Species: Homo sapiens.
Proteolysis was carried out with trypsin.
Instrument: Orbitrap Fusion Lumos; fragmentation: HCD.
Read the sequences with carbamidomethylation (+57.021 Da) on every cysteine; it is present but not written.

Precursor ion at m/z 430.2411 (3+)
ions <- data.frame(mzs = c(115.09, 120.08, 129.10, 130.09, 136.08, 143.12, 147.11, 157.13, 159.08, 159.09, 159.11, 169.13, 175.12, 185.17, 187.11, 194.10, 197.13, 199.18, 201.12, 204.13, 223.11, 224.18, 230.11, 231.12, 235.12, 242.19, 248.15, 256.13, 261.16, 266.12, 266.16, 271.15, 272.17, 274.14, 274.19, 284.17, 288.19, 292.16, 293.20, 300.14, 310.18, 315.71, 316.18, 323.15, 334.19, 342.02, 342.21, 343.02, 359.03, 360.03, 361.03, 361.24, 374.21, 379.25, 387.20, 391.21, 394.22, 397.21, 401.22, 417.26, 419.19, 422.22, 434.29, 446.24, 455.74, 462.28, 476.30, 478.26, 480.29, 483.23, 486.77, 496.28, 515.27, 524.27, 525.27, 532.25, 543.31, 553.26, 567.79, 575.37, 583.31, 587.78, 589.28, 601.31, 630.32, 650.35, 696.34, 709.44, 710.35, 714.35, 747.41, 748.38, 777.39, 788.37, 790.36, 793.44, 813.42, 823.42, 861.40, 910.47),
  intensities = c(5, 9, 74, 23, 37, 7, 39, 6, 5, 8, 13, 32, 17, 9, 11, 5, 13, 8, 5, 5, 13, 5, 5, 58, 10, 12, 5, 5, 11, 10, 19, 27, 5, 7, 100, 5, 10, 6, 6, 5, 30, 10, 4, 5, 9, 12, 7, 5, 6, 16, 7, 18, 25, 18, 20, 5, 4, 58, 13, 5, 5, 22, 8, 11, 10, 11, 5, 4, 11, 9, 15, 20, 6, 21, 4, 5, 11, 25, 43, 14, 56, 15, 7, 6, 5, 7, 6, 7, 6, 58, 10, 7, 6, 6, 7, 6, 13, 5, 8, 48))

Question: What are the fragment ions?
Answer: 129.10 = y(1)-H2O, 130.09 = y(1)-NH3, 136.08 = imm Y, 147.11 = y(1), 224.18 = b(2)-H2O, 242.19 = b(2), 256.13 = internal-SVS-H2O, 274.14 = internal-SVS, 288.19 = b(5) 2+, 310.18 = y(2), 334.19 = internal-HPV, 361.24 = b(3)-H2O, 379.25 = b(3), 397.21 = y(3), 455.74 = y(8) 2+, 462.28 = internal-KHPV, 476.30 = b(4), 478.26 = y(4)-H2O, 496.28 = y(4), 515.27 = y(9)-H2O 2+, 524.27 = y(9) 2+, 575.37 = b(5), 583.31 = y(5), 696.34 = y(6)-H2O, 714.35 = y(6), 793.44 = b(7), 813.42 = y(7), 910.47 = y(8)

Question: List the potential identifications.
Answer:
  LKHPVMSVSYK	0.99

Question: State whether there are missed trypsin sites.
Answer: Cleavage did not occur after K2; the total is 1.